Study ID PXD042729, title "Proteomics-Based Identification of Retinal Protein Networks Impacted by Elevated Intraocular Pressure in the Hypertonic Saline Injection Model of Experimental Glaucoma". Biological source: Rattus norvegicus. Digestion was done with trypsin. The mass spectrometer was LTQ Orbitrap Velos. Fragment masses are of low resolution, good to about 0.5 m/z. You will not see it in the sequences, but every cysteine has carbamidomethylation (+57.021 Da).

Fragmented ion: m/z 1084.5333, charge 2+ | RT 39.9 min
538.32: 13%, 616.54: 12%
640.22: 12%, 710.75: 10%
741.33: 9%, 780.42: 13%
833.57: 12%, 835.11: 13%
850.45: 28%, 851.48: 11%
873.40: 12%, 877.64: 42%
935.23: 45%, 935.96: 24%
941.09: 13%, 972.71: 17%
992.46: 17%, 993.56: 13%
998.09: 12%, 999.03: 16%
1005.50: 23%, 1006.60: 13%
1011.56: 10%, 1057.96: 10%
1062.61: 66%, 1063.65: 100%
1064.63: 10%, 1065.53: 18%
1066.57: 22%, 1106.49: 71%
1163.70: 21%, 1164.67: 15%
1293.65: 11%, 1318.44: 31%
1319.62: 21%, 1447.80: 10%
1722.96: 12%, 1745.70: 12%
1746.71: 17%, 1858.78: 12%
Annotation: 1106.49 -> b10; 1062.61 -> y9; 935.23 -> y16^2+; 877.64 -> y15^2+; 1318.44 -> b12; 850.45 -> y7; 1005.50 -> b9; 1319.62 -> b12 13C; 1163.70 -> y10; 992.46 -> y17^2+; 1164.67 -> y10 13C; 538.32 -> y4; 1006.60 -> b9 13C; 780.42 -> b14^2+; 1745.70 -> b16; 1858.78 -> b17; 873.40 -> b16^2+; 851.48 -> y7 13C; 1011.56 -> b18^2+
Suggested sequence: SPDDASRYITPDQLADLYK
Match probability: 99%
PTMs: none
Chemical formula: C95H146N24O34
Bond coverage: 11 of 18
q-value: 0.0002